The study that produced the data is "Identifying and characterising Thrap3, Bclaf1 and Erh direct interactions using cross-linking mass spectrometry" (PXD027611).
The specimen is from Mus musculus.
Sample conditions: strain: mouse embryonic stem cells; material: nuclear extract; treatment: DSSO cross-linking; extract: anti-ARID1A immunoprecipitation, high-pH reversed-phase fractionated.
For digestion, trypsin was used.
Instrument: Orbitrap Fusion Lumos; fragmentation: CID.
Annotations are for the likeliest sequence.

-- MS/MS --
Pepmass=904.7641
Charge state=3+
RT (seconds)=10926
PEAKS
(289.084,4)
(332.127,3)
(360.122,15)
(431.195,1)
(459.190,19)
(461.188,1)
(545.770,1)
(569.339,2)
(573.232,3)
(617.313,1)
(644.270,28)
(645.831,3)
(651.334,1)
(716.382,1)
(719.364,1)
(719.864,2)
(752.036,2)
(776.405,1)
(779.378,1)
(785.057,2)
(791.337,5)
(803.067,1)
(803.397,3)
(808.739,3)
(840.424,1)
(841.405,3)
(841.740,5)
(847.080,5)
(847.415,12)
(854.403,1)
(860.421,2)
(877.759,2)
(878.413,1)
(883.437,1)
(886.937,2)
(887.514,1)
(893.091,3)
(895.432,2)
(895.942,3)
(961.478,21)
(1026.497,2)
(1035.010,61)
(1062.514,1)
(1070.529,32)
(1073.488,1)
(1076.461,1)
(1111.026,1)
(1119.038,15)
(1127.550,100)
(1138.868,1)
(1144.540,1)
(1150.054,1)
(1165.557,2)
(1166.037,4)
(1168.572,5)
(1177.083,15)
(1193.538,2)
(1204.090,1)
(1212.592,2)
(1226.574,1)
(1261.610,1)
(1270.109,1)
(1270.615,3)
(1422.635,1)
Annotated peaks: [(289.084, "b2"), (332.127, "a3"), (360.122, "b3"), (431.195, "a4"), (459.190, "b4"), (545.770, "y9++"), (569.339, "y5"), (573.232, "b5"), (644.270, "b6"), (645.831, "y11++"), (719.364, "y12++"), (719.864, "y12++ iso1"), (785.057, "y20+++"), (791.337, "b7"), (808.739, "y21+++"), (840.424, "y14++"), (847.080, "y22+++"), (847.415, "y22+++ iso1"), (895.942, "y15-NH3++"), (961.478, "y16++"), (1026.497, "y17-NH3++"), (1035.010, "y17++"), (1070.529, "y18++"), (1119.038, "y19-NH3++"), (1127.550, "y19++"), (1168.572, "y20-NH3++"), (1177.083, "y20++"), (1204.090, "y21-NH3++"), (1212.592, "y21++"), (1261.610, "y22-NH3++"), (1270.109, "y22++"), (1270.615, "y22++ iso1"), (1422.635, "b12")]
Candidate: [+42.0106]-MDAVNAFNQELFSLMDM[+15.9949]KPPISR
Conf.: toss-up
Not ruled out: [+42.0106]-MDAVNAFNQELFSLM[+15.9949]DMKPPISR, toss-up
The site of the modification is ambiguous.
Protein's organism: Mus musculus